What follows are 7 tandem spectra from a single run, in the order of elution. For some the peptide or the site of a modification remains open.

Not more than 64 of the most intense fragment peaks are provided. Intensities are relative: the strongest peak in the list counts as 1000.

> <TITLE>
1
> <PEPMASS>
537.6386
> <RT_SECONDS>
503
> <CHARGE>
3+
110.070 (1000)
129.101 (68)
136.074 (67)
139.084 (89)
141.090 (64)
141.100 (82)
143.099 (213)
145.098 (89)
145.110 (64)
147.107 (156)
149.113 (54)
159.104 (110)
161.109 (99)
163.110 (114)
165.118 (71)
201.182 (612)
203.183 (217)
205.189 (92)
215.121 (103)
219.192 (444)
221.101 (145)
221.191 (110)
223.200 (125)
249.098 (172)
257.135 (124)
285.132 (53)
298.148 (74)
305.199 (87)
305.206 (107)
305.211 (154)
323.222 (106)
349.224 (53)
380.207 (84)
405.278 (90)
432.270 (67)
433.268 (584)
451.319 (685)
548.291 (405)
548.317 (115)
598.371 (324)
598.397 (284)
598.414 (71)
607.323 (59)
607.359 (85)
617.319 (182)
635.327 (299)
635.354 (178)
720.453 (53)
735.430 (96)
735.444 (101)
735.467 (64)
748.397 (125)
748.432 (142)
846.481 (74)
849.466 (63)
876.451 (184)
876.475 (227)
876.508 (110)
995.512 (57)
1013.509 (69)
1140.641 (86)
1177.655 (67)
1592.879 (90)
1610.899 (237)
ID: (+304.21)-QN(+0.98)SLQHFK(+304.21)
Estimated probability: 99%
Mods: an iTRAQ 8-plex tag on the N-terminus, deamidation on N2 and an iTRAQ 8-plex tag on K8 | Intensity explained: 42% | Measured neutral mass: 1609.894 Da
Explained peaks: 451.319 y1 | 598.397 y2 | 735.444 y3 | 433.268 b1 | 548.291 b2 | 635.327 b3 | 876.475 b5 | 846.481 y4-NH3 | 617.319 b3-H2O | 995.512 b6-H2O | 405.278 a1 | 1610.899 parent | 110.070 imm(H) | 305.211 intact tag

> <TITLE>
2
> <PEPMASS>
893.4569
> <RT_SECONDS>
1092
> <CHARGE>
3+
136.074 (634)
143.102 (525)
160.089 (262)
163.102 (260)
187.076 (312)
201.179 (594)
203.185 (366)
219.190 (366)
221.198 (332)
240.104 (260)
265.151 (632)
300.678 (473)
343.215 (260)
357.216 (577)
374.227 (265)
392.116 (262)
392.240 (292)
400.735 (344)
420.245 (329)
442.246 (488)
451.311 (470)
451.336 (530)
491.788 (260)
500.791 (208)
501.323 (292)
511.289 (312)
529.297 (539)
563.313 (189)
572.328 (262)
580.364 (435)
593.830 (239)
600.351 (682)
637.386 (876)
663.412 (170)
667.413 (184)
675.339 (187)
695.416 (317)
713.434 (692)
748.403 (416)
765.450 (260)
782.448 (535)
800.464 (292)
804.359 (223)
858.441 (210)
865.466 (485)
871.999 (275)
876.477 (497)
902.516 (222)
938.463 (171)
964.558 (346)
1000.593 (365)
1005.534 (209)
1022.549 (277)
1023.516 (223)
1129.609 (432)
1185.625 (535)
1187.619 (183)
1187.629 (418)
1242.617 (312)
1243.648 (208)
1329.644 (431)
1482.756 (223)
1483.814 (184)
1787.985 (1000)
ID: (+304.21)-SHALSTVEGYSGYGAEQGEK(+304.21)
Estimated probability: 99%
Mods: an iTRAQ 8-plex tag on the N-terminus and an iTRAQ 8-plex tag on K20 | Intensity explained: 56% | Measured neutral mass: 2677.349 Da
Explained peaks: 451.311 y1 | 580.364 y2 | 637.386 y3 | 765.450 y4 | 1022.549 y7 | 1185.625 y8 | 1242.617 y9 | 1329.644 y10 | 392.240 b1 | 529.297 b2 | 265.151 b2^2+ | 600.351 b3 | 300.678 b3^2+ | 713.434 b4 | 357.216 b4^2+ | 800.464 b5 | 400.735 b5^2+ | 1000.593 b7 | 500.791 b7^2+ | 1129.609 b8 | 593.830 b9^2+ | 748.403 y4-NH3 | 374.227 y4-H2O^2+ | 876.477 y5-H2O | 1005.534 y7-NH3 | 511.289 b2-H2O | 695.416 b4-H2O | 782.448 b5-H2O | 442.246 b6-H2O^2+ | 491.788 b7-H2O^2+ | 136.074 imm(Y)

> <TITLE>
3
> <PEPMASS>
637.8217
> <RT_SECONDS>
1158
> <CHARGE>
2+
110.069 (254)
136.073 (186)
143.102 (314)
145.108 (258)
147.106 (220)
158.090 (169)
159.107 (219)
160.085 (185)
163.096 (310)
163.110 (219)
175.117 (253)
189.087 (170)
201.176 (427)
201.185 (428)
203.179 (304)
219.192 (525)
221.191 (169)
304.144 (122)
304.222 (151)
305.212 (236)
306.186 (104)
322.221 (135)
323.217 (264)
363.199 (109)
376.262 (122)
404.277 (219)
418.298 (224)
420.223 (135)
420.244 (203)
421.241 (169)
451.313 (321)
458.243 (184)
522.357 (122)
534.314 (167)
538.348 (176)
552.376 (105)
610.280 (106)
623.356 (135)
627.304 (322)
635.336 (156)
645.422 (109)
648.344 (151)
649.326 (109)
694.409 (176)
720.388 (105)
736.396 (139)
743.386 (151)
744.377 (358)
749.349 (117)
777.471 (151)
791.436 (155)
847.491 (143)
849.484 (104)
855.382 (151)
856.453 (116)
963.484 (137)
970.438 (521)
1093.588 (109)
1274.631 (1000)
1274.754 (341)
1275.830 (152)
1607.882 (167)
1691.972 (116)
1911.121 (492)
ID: not identified
Measured neutral mass: 1273.629 Da

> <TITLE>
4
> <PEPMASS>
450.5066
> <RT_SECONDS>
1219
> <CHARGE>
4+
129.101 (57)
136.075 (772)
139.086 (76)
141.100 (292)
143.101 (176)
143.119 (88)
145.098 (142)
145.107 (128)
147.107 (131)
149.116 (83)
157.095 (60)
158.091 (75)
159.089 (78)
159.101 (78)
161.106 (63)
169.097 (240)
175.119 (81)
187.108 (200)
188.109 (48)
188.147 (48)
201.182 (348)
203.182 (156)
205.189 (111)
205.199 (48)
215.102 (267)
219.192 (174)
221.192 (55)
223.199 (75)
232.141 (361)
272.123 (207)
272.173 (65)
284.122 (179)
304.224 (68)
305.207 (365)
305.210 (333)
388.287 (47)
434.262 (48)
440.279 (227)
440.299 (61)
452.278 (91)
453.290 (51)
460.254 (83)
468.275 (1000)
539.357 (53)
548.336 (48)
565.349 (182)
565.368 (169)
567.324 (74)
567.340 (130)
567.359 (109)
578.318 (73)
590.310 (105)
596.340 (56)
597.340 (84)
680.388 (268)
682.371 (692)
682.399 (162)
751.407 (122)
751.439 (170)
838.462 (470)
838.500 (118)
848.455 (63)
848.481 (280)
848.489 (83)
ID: (+304.21)-YVN(+0.98)VGIPAN(+0.98)NK(+304.21)
Estimated probability: 95%
Mods: an iTRAQ 8-plex tag on the N-terminus, deamidation on N3, deamidation on N9 and an iTRAQ 8-plex tag on K11 | Intensity explained: 46% | Measured neutral mass: 1797.997 Da
Explained peaks: 565.368 y2 | 680.388 y3 | 751.439 y4 | 848.481 y5 | 468.275 b1 | 567.340 b2 | 682.371 b3 | 838.462 b5 | 548.336 y2-NH3 | 440.279 a1 | 539.357 a2 | 272.123 int. N(+0.98)VG | 284.122 int. PAN(+0.98) | 136.075 imm(Y) | 305.210 intact tag

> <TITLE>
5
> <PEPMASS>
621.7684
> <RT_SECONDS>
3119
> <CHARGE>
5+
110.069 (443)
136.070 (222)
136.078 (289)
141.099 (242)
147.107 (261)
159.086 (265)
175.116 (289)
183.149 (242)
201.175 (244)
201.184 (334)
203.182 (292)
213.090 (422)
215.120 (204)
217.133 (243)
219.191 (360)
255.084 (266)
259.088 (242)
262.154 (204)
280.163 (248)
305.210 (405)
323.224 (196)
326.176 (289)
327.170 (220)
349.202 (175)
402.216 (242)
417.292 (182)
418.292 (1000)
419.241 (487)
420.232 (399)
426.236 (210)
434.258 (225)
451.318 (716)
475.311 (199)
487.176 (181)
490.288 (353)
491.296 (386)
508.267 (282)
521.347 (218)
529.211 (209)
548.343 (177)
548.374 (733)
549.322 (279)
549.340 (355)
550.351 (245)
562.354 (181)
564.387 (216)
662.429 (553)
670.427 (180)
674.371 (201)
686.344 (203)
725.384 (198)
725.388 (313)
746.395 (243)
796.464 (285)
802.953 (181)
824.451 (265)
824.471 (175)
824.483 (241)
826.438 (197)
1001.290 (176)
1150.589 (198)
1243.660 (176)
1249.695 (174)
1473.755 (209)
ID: (+304.21)-DAPHVPTQVNQIPDLVTLSLLPK(+304.21) as its M+1 isotope
Estimated probability: 80%
Runners-up: another sequence or form [20%]
Measured neutral mass: 3103.806 Da (M+1 peak)
Explained peaks: 451.318 y1 | 548.374 y2 | 420.232 b1 | 725.388 b4 | 824.451 b5 | 1249.695 b9 | 746.395 b11^2+ | 802.953 b12^2+ | 1473.755 b11-H2O | 796.464 a5 | 426.236 int. VPTQ | 110.069 imm(H)

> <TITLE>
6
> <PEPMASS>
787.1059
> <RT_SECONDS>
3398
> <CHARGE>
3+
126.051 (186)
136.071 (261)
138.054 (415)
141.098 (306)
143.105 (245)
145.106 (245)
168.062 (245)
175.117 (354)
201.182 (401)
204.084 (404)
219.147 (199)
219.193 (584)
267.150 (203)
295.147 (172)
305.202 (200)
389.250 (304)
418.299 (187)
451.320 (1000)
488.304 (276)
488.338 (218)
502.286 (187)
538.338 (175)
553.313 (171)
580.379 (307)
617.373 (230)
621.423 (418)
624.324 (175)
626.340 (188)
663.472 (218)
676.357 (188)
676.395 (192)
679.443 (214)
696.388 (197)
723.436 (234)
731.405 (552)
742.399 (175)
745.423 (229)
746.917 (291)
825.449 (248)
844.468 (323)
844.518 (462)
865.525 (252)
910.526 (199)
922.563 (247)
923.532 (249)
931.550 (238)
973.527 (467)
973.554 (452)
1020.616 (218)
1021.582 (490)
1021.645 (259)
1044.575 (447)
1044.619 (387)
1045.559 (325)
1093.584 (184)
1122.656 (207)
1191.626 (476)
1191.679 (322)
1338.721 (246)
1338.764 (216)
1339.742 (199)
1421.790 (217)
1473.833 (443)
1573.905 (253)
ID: K(+304.21)FVADGVFFAELNEVLTR
Estimated probability: 95%
Mods: an iTRAQ 8-plex tag on K1 | Intensity explained: 23% | Measured neutral mass: 2358.296 Da
Explained peaks: 175.117 y1 | 389.250 y3 | 617.373 y5 | 731.405 y6 | 973.527 y8 | 1044.575 y9 | 1191.626 y10 | 1338.721 y11 | 580.379 b2 | 679.443 b3 | 865.525 b5 | 1021.582 b7

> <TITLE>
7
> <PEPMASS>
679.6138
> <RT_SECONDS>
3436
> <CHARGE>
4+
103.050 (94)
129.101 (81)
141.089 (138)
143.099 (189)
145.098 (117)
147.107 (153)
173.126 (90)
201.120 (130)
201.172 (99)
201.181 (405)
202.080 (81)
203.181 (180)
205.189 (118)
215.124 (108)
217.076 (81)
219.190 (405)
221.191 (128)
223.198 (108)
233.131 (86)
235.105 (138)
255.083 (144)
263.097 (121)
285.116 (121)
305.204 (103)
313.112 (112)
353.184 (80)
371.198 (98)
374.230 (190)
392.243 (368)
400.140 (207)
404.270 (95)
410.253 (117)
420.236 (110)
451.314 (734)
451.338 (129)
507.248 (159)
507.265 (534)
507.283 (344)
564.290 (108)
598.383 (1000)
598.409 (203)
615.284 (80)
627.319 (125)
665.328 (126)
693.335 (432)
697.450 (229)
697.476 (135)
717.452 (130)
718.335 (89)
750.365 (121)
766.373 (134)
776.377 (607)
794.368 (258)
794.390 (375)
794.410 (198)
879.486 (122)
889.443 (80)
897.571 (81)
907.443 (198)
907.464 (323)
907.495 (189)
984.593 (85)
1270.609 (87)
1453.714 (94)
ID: (+304.21)-SN(+0.98)GETLFDTNSLFSSLVFK(+304.21)
Estimated probability: 98%
Mods: an iTRAQ 8-plex tag on the N-terminus, deamidation on N2 and an iTRAQ 8-plex tag on K19 | Intensity explained: 45% | Measured neutral mass: 2714.426 Da
Explained peaks: 451.314 y1 | 598.383 y2 | 697.450 y3 | 897.571 y5 | 984.593 y6 | 392.243 b1 | 507.265 b2 | 564.290 b3 | 693.335 b4 | 794.390 b5 | 907.464 b6 | 1270.609 b9 | 776.377 b5-H2O | 889.443 b6-H2O | 173.126 int. SL-CO | 201.120 int. SL | 202.080 int. NS | 235.105 int. FS

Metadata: Sample origin: Arachis hypogaea. iTRAQ-labelled peptides pooled, fractionated by high-pH (pH 9.8) reversed-phase HPLC on a Prominence system, fractions analysed on a TripleTOF 5600. Sample details: run type: fraction series; material: shell; extract: high-pH reversed-phase peptide fraction; itraq channels: mixed treatment conditions. Digested with trypsin. The peptides were measured on TripleTOF 5600.